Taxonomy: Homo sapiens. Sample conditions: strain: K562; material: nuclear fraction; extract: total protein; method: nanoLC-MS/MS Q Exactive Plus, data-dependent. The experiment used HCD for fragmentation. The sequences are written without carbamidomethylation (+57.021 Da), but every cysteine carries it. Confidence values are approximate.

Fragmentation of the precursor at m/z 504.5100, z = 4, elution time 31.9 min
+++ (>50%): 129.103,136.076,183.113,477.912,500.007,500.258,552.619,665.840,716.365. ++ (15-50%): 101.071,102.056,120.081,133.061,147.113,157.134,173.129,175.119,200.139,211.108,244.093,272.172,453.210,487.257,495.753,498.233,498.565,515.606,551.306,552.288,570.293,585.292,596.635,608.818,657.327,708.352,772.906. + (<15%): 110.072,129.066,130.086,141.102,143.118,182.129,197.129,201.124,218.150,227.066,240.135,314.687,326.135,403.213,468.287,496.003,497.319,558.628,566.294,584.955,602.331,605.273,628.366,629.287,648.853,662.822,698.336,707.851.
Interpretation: QVDQLTNDKARVEVERD (0.90)
PTMs: none | Formula: C82H139N27O32 | Calculated mass: 2014.0079 Da | Mass error: +1.5 ppm | Intensity explained: 47% | Backbone bonds with an ion: 7 of 16 | Source protein: Vimentin (VIM, P08670) | Neutral mass: 2014.011 Da | Residues whose order the peaks leave open: Q1-V2, D3-Q4, A10-D17
Matched peaks:
* 101.071 = a1
* 102.056 = imm(E)
* 200.139 = a2
* 211.108 = b2-17
* 244.093 = int DQ
* 326.135 = b3-17
* 453.210 = b4-18
* 477.912 = y12(3+)
* 487.257 = y8(2+)
* 500.007 = p-18(4+)
* 500.258 = p-17(4+)
* 515.606 = y13(3+)
* 551.306 = y9(2+)
* 566.294 = b5-18
* 596.635 = y15(3+)
* 608.818 = y10(2+)
* 629.287 = y5-18
* 657.327 = y11-17(2+)
* 665.840 = y11(2+)
* 707.851 = y12-17(2+)
* 708.352 = y12-17(2+) isotope
* 716.365 = y12(2+)
* 772.906 = y13(2+)